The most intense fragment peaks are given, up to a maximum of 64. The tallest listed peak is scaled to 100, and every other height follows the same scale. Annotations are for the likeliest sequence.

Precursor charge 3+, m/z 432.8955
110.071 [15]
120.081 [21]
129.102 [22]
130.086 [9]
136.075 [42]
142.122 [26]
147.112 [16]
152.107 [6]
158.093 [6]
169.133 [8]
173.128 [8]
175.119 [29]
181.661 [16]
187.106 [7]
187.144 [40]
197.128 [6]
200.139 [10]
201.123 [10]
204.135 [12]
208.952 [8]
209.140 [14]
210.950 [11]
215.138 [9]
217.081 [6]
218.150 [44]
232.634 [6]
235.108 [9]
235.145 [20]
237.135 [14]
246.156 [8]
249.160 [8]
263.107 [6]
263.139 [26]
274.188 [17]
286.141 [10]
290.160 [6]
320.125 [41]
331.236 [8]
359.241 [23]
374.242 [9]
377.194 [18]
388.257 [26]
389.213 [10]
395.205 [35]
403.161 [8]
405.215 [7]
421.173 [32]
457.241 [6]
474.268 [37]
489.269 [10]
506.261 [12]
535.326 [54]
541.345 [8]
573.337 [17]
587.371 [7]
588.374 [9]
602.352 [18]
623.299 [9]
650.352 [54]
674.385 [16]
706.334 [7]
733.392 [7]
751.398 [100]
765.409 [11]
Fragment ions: 175.119 is y1 +R; 246.156 is y2 +A; 359.241 is y3 +I; 474.268 is y4 +D; 573.337 is y5 +V; 674.385 is y6 +T; 237.135 is b2 +HV; 395.205 is b4 +AS; 623.299 is b6 +PM; 158.093 is y1-17; 457.241 is y4-17; 290.160 is b3-18; 377.194 is b4-18; 706.334 is b7-18; 209.140 is a2; 110.071 is imm. H
Proposed sequence: HVASPMTVDIAR
Probability: 99%
Monoisotopic mass: 1295.6656 Da
Precursor error: -0.7 ppm
Share of listed intensity explained: 23%
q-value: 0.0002
From protein: Uncharacterized protein Rv2926c (Rv2926c, P9WL17)
Organism: Mycobacterium tuberculosis
Neutral mass: 1295.665 Da

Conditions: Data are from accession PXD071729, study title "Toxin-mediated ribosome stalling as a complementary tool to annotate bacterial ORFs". Source species: Mycobacterium tuberculosis H37Rv. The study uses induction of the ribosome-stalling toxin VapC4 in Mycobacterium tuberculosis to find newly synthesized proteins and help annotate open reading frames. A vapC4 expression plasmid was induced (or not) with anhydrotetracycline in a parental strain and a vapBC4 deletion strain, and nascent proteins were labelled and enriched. The proteins had been digested by trypsin. Mass spectrometer used: Orbitrap Eclipse.